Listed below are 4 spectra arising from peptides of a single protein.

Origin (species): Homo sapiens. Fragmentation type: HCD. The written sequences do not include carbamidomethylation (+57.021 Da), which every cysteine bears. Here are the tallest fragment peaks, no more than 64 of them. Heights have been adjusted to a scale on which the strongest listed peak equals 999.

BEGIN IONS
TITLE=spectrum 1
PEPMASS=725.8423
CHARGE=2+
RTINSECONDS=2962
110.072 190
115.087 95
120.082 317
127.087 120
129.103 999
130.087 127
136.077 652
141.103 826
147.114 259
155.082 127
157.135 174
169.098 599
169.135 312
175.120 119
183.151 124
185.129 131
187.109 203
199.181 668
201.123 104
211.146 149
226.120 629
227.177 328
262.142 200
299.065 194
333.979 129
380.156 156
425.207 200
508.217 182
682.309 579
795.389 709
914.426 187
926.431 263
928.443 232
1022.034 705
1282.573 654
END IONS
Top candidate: PAGGNQMLEQYDK (prob. 99%)
Assignments:
y1-H2O	129.103
y1-NH3	130.087
Imm-Y	136.077
a2	141.103
y1	147.114
b2	169.098
b3	226.120
y2	262.142
b5-NH3	380.156
y3	425.207
b6-NH3	508.217
y5	682.309
y6	795.389
y7	926.431
y11	1282.573

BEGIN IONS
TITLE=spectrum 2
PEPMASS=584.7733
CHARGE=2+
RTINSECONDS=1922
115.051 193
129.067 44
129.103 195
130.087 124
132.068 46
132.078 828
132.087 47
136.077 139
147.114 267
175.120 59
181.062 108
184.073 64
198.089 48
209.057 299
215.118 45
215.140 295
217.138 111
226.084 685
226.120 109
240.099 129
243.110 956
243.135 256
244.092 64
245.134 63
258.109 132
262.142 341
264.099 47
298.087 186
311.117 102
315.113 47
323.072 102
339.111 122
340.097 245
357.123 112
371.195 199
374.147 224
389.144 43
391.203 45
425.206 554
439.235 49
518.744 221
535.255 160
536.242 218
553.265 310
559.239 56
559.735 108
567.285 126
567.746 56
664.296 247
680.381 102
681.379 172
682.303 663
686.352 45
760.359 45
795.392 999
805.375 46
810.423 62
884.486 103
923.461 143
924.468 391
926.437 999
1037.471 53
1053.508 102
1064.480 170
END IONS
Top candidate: NQMLEQYDK (prob. 99%)
Assignments:
y1-H2O	129.103
y1-NH3	130.087
Imm-Y	136.077
y1	147.114
a2	215.118
internal LE-CO	215.140
internal ML-CO	217.138
b2-NH3	226.084
internal EQ-H2O	240.099
b2	243.110
internal LE	243.135
internal ML	245.134
internal EQ	258.109
y2	262.142
b3-NH3	357.123
internal LEQ	371.195
b3	374.147
y3	425.206
y8-H2O^2	518.744
y4-H2O	535.255
y4-NH3	536.242
y4	553.265
y5-H2O	664.296
y5	682.303
y6	795.392
y7	926.437
y8-NH3	1037.471

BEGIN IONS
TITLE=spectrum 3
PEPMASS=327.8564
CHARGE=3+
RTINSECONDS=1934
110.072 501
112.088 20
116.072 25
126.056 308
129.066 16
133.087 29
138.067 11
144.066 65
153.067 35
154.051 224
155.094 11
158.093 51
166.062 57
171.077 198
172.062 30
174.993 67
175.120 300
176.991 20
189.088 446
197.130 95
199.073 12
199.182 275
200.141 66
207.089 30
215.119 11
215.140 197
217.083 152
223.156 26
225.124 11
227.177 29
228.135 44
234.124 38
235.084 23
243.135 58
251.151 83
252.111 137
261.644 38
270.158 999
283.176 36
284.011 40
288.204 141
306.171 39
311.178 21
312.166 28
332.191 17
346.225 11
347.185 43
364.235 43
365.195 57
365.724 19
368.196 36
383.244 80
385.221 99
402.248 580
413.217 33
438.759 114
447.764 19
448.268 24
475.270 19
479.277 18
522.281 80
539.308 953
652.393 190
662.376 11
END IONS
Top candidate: SELIHNLR (prob. 99%)
Assignments:
Imm-H	110.072
Imm-R-NH3	112.088
y1-NH3	158.093
y1	175.120
a2	189.088
b2-H2O	199.073
internal LI-CO	199.182
internal NL-CO	200.141
internal EL-CO	215.140
b2	217.083
internal IH-CO	223.156
internal EL-H2O	225.124
internal LI	227.177
internal NL	228.135
internal EL	243.135
internal IH	251.151
internal HN	252.111
y4-NH3^2	261.644
y4^2	270.158
y2	288.204
internal LIH	364.235
internal IHN	365.195
y6^2	383.244
y3-NH3	385.221
y3	402.248
y7-H2O^2	438.759
y7^2	447.764
y4-NH3	522.281
y4	539.308
y5	652.393

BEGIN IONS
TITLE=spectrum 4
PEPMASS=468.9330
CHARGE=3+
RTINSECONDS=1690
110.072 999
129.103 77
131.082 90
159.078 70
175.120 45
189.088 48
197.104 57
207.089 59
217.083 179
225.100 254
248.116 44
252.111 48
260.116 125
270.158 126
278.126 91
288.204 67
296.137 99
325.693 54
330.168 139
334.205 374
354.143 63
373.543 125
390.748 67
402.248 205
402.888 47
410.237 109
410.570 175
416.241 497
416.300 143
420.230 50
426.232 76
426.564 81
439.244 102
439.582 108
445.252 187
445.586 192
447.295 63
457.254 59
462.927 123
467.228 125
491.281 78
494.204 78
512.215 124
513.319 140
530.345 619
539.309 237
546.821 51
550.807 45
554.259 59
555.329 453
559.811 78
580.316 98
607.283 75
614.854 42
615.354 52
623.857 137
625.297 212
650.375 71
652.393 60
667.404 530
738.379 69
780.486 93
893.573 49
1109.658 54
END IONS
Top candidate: ASHSELIHNLRK (prob. 99%)
Assignments:
Imm-H	110.072
y1-H2O	129.103
a2	131.082
b2	159.078
internal SE-CO	189.088
internal SH-CO	197.104
internal SH-H2O	207.089
internal SE	217.083
internal SH	225.100
internal HN	252.111
b3-H2O	278.126
b3	296.137
y5-NH3^2	325.693
internal SEL	330.168
y5^2	334.205
internal HSE	354.143
y6^2	390.748
y10^3	416.241
y3	416.300
y11^3	445.252
y11^3 isotope	445.586
y7^2	447.295
precursor-H2O^3	462.927
internal HSEL	467.228
b5-H2O	494.204
b5	512.215
y4-NH3	513.319
y4	530.345
y9^2	555.329
b6-H2O	607.283
y10-H2O^2	614.854
y10-H2O^2 isotope	615.354
y10^2	623.857
b6	625.297
y5-NH3	650.375
y5	667.404
b7	738.379
y6	780.486
y7	893.573
y9	1109.658

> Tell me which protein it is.
Protein-L-isoaspartate(D-aspartate) O-methyltransferase (PCMT1, P22061).

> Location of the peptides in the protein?
ASHSELIHNLRK (8-19), SELIHNLR (11-18), PAGGNQMLEQYDK (185-197), NQMLEQYDK (189-197).

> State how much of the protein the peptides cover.
They account for 25 of the protein's 227 residues (11%).